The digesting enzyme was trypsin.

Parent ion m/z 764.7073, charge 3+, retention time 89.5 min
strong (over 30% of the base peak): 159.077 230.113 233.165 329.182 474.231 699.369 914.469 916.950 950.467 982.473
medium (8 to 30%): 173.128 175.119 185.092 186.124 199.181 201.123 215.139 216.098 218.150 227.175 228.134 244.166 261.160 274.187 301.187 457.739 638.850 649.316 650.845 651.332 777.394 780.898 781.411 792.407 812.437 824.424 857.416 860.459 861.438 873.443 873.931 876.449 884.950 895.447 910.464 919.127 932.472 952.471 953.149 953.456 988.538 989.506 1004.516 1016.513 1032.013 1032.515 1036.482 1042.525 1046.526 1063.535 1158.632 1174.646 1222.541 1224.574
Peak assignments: 218.150 -> y2, 876.449 -> y8, 1174.646 -> y11, 873.443 -> y15(2+), 916.950 -> y16(2+), 982.473 -> y17(2+), 1032.013 -> y18(2+), 159.077 -> b2, 230.113 -> b3, 329.182 -> b4, 201.123 -> y2-17, 884.950 -> y16-64(2+), 950.467 -> y17-64(2+), 301.187 -> a4, 228.134 -> int. GAV, 1032.515 -> y18(2+) 13C
Possible peptides:
1) TGAVMSYMNYGIKPDIVSM[+15.9949]AK (prob. 70%)
2) TGAVMSYM[+15.9949]NYGIKPDIVSMAK (prob. 20%)